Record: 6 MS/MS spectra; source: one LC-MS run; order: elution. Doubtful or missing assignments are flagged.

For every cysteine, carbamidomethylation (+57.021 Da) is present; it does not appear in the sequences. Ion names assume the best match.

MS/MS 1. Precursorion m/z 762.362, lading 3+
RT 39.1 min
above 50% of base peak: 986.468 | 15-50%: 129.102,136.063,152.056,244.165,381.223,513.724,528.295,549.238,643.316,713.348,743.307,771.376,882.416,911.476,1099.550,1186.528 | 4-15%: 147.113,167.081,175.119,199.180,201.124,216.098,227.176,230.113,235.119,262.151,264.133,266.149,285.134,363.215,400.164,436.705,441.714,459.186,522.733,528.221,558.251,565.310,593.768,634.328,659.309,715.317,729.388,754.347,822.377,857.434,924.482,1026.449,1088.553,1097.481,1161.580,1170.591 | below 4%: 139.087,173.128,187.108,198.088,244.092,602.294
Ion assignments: {"129.102": "y1-H2O", "147.113": "y1", "173.128": "internal IS-CO", "198.088": "internal SQ-H2O", "199.180": "a2", "201.124": "internal IS", "216.098": "internal SQ", "227.176": "b2", "230.113": "internal SAA", "235.119": "internal HP", "244.092": "internal QD", "244.165": "y2", "285.134": "internal FH", "363.215": "y3-H2O", "381.223": "y3", "400.164": "internal DFH", "441.714": "y7-NH3 2+", "459.186": "internal SQQD", "513.724": "b10-H2O 2+", "522.733": "b10 2+", "528.221": "internal QDFH", "528.295": "y4", "549.238": "b11-H2O 2+", "558.251": "b11 2+", "565.310": "b5", "593.768": "b12 2+", "634.328": "b6-H3PO4", "643.316": "y5", "754.347": "y6-NH3", "771.376": "y6", "882.416": "y7-NH3", "986.468": "y8", "1026.449": "b10-H2O", "1088.553": "b12-H3PO4", "1097.481": "b11-H2O", "1099.550": "y9", "1170.591": "y10", "1186.528": "b12"}
Rank 1: ILNSHS[Phospho]PAGSAAISQQDFHPK 0.95
Calculated mass: 2284.0638 Da; From protein: Ubiquitin carboxyl-terminal hydrolase 24 (USP24, Q9UPU5)

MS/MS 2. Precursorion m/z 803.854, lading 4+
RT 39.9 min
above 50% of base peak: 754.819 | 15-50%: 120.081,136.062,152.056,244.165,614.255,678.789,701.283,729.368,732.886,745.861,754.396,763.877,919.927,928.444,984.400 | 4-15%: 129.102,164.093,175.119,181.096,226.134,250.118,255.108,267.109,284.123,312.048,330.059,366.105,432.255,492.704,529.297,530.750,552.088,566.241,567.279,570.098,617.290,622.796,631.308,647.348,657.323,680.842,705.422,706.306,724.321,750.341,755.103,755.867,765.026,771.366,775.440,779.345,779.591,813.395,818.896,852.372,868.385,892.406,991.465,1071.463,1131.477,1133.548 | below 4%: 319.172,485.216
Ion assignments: {"120.081": "imm(F)", "175.119": "y1", "284.123": "internal PAD", "319.172": "y3", "432.255": "y4", "485.216": "b4", "492.704": "b9 2+", "566.241": "b10 2+", "567.279": "y10 2+", "614.255": "b5", "622.796": "y11-NH3 2+", "631.308": "y11 2+", "647.348": "y6", "680.842": "y12 2+", "701.283": "b6", "729.368": "y13 2+", "763.877": "y14-H3PO4 2+", "775.440": "y7", "868.385": "y15-NH3 2+", "928.444": "y17-H3PO4 2+", "984.400": "b9", "1071.463": "prec 3+", "1131.477": "b10", "1133.548": "y10"}
Rank 1: AFEHESPADFQNSQS[Phospho]PVQDQDKSQLSGR 0.95 / AFEHESPADFQNS[Phospho]QSPVQDQDKSQLSGR 0.05
Too few site-determining ions to place the modification firmly.
Calculated mass: 3211.3844 Da; From protein: RNA-binding protein 6 (RBM6, P78332)

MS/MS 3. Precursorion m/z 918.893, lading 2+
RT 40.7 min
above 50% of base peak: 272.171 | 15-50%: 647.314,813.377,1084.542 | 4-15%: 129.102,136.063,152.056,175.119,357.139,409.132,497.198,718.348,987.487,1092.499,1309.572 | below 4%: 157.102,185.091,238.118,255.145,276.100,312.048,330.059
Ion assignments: {"175.119": "y1", "185.091": "internal PS", "238.118": "b3-H3PO4", "255.145": "y2-NH3", "272.171": "y2", "357.139": "internal PSGD", "497.198": "b6-H3PO4", "647.314": "y5", "718.348": "y6", "987.487": "y9", "1084.542": "y10", "1092.499": "b13-H3PO4"}
Rank 1: AS[Phospho]PSGDASPPATAPYDPR 0.45 / ASPSGDAS[Phospho]PPATAPYDPR 0.30 / ASPS[Phospho]GDASPPATAPYDPR 0.10
Too few site-determining ions to place the modification firmly.
From protein: Zinc finger CCCH domain-containing protein 4 (ZC3H4, Q9UPT8)

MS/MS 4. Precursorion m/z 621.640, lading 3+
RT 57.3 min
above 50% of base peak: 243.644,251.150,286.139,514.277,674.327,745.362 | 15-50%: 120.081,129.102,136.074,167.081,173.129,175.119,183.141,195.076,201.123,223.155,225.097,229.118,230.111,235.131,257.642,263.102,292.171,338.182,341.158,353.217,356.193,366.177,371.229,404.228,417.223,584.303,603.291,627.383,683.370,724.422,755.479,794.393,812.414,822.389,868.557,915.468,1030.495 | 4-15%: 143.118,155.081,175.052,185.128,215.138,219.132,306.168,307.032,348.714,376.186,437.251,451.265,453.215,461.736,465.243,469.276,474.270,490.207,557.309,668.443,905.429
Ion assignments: {"201.123": "y2-H2O", "219.132": "y2", "223.155": "a2", "251.150": "b2", "257.642": "b5-H3PO4 2+", "306.168": "b6-H3PO4 2+", "338.182": "y3-H2O", "356.193": "y3", "366.177": "internal DLH", "417.223": "b4-H3PO4", "451.265": "y4-H2O", "453.215": "b8-H2O 2+", "461.736": "y8-H2O 2+", "465.243": "internal VDLH", "469.276": "y4", "514.277": "b5-H3PO4", "584.303": "y5", "683.370": "y6", "745.362": "b13-H2O 2+", "794.393": "a7", "812.414": "y7", "822.389": "b7", "905.429": "b8-H2O"}
Rank 1: HLPS[Phospho]PPLTQEVDLHSI 0.99
Calculated mass: 1861.8975 Da; From protein: Son of sevenless homolog 1 (SOS1, Q07889)

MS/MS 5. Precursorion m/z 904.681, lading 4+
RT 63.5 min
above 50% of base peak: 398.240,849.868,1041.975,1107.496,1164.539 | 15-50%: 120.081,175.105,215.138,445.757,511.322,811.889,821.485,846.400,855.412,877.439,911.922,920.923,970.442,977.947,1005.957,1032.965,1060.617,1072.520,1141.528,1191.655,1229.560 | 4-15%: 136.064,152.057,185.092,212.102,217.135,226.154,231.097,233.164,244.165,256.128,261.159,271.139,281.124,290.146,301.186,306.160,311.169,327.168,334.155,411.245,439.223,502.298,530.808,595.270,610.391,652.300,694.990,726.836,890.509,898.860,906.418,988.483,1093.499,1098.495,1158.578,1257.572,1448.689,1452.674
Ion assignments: {"212.102": "internal PN", "226.154": "y2-H2O", "231.097": "b2", "244.165": "y2", "301.186": "y3", "311.169": "internal PNV", "398.240": "y4", "411.245": "y8 2+", "445.757": "y9-H3PO4 2+", "502.298": "y10-H3PO4 2+", "511.322": "y5", "530.808": "y11-H3PO4 2+", "610.391": "y6", "652.300": "b18 3+", "694.990": "b19 3+", "726.836": "b13 2+", "811.889": "b15 2+", "821.485": "y8", "846.400": "b16-H2O 2+", "855.412": "b16 2+", "890.509": "y9-H3PO4", "911.922": "b17-H2O 2+", "920.923": "b17 2+", "977.947": "b18 2+", "988.483": "y9", "1032.965": "b19-H2O 2+", "1041.975": "b19 2+", "1060.617": "y11-H3PO4", "1072.520": "b10", "1098.495": "b20-H2O 2+", "1107.496": "b20 2+", "1158.578": "y11", "1191.655": "y12-H3PO4", "1229.560": "b22 2+", "1452.674": "b13"}
Rank 1: TESSSDRIPVHQN[Deamidated]GLSMNQMLMGLS[Phospho]PNVLPGPK 0.85 / none of these 0.15
Calculated mass: 3614.6932 Da; From protein: Dachshund homolog 1 (DACH1, Q9UI36)

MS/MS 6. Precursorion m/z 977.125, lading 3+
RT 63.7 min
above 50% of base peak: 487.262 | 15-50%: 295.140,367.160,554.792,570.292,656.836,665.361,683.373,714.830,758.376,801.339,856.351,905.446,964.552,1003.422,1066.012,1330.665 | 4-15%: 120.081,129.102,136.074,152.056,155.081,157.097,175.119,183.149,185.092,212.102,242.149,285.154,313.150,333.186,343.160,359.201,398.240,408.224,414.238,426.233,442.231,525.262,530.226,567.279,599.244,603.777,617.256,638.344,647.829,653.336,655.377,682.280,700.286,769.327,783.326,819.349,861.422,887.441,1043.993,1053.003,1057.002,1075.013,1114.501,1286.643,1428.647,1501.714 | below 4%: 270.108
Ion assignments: {"120.081": "imm(F)", "129.102": "internal GV-CO", "136.074": "imm(Y)", "155.081": "internal PG", "157.097": "internal GV", "175.119": "y1", "212.102": "internal PGG", "242.149": "internal QL", "270.108": "internal PGD", "285.154": "internal GVQ", "313.150": "internal TPGG", "333.186": "y3", "343.160": "b4", "367.160": "internal PPGD", "398.240": "internal GVQL", "426.233": "internal PGGTL", "442.231": "b5", "487.262": "y5", "530.226": "internal PPGDY", "570.292": "b6", "617.256": "internal PPGDYS", "655.377": "a7", "665.361": "b7-H2O", "683.373": "b7", "714.830": "y14 2+", "758.376": "y8-H3PO4", "769.327": "y7", "856.351": "y8", "905.446": "y9-H3PO4", "1003.422": "y9", "1075.013": "y22-H3PO4 2+", "1330.665": "y14-H3PO4", "1428.647": "y14", "1501.714": "b15"}
Rank 1: LGDGVQLPPGDYSTTPGGTLFSTT[Phospho]PGGTR 0.65 / LGDGVQLPPGDYSTTPGGTLFST[Phospho]TPGGTR 0.20 / none of these 0.15
Too few site-determining ions to place the modification firmly.
From protein: Eukaryotic translation initiation factor 4E-binding protein 1 (EIF4EBP1, Q13541)

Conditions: The biological source of the sample is Homo sapiens. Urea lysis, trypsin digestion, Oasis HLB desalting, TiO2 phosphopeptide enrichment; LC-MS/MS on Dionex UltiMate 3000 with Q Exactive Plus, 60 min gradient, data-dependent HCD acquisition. Conditions of this sample: material: cancer cell line. enzyme=trypsin. The measurements were made on Q Exactive Plus.